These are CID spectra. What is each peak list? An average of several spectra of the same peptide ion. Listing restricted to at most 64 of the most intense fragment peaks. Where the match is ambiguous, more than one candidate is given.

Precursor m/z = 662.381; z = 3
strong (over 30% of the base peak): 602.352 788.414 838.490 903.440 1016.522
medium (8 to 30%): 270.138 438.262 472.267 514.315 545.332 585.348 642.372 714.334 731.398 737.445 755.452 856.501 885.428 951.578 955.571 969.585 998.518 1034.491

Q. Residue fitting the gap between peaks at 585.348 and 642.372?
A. The gap comes to 57.024. The residue that fits is glycine (G), residue mass 57.021.

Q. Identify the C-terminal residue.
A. Arginine, written R.

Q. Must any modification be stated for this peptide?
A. Negative.

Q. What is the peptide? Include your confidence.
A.
1. LSSLLAGLTILDGEGGLSLR (prob. 99%)

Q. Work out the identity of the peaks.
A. 270.138 is b3-H2O, 514.315 is b5, 545.332 is y5, 585.348 is b6, 602.352 is y6, 642.372 is b7, 731.398 is y7, 737.445 is b8-H2O, 755.452 is b8, 788.414 is y8, 838.490 is b9-H2O, 856.501 is b9, 885.428 is y9-H2O, 903.440 is y9, 951.578 is b10-H2O, 969.585 is b10, 998.518 is y10-H2O, 1016.522 is y10